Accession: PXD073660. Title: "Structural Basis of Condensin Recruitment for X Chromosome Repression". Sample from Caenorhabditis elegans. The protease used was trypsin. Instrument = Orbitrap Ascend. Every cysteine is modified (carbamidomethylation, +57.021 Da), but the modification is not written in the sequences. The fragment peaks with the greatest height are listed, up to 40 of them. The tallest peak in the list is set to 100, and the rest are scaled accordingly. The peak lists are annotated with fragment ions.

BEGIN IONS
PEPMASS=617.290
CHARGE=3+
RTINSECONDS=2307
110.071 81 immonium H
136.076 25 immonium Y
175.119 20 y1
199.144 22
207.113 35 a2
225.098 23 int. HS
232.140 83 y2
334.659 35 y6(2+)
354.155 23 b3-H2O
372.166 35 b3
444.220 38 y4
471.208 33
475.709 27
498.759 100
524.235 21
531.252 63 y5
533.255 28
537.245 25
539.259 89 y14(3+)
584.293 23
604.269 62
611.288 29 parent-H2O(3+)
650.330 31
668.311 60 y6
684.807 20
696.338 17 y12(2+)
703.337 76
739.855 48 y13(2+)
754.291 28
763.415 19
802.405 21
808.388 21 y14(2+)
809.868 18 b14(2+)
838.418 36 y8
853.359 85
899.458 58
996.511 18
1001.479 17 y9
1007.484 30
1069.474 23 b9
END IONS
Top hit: SFHSLNYYGIHSPDGR [99%]
PTMs: none | Chemical formula: C83H116N24O25 | Calculated monoisotopic mass: 1848.8543 Da | Intensity explained: 53% | Source protein: Condensin complex subunit dpy-26 (dpy-26, G5EGE9) | Residues: 282-297 | Species: Caenorhabditis elegans | Measured neutral mass: 1848.848 Da | Order not fixed by the main ion series: S1-F2, L5-Y7, P13-D14